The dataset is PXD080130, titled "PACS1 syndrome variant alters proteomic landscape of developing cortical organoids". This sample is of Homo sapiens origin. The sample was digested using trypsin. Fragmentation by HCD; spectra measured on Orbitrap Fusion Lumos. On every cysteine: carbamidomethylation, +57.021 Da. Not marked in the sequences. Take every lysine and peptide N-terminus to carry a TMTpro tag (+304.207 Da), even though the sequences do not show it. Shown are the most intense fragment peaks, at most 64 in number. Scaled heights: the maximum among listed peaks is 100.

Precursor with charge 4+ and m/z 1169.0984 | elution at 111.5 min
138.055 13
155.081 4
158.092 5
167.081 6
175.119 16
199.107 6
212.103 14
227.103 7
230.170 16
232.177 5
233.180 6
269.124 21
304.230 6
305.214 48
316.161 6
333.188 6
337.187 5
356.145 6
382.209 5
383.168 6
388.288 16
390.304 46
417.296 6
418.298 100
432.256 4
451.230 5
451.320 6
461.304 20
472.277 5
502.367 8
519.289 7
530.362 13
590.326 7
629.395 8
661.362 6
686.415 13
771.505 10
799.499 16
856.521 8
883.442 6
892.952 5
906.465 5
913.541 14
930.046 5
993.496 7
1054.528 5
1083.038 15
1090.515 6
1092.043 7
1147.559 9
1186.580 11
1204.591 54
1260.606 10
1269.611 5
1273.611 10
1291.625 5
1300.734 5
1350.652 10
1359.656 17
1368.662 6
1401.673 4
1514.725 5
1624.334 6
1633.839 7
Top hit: LPNGLGGPNGFPKPTPEEGPPELNRQS[Phospho]PNSSSAAASVASR [0.95]
Modifications: phosphorylation on S27
Mass error: +2.4 ppm
Explained intensity: 76%
Bond coverage: 15 of 39
Source protein: Probable E3 ubiquitin-protein ligase IRF2BPL (IRF2BPL, Q9H1B7)
Location: 189-228
Taxon: Homo sapiens
Precursor neutral mass: 4672.364 Da
Ion assignments: 175.119: y1, 333.188: y3, 432.256: y4, 519.289: y5, 590.326: y6, 661.362: y7, 906.465: y10, 993.496: y11, 1204.591: y13, 418.298: b1, 629.395: b3, 686.415: b4, 799.499: b5, 856.521: b6, 913.541: b7, 158.092: y1-NH3, 316.161: y3-NH3, 1090.515: y12-NH3, 1186.580: y13-H2O, 1273.611: y14-H3PO4, 1401.673: y15-H3PO4, 892.952: y18-H3PO4^2+, 1054.528: y21-H3PO4^2+, 1083.038: y22-H3PO4^2+, 1147.559: y23-H3PO4^2+, 1260.606: y25-H3PO4^2+, 1359.656: y27-H3PO4^2+, 1624.334: y29-H3PO4^2+, 390.304: a1, 771.505: a5, 155.081: internal GP, 199.107: internal PT, 212.103: internal PN, 227.103: internal PE, 269.124: internal PNG, 356.145: internal PEE, 382.209: internal PNGL, 502.367: internal PK-CO, 530.362: internal PK, 305.214: whole tag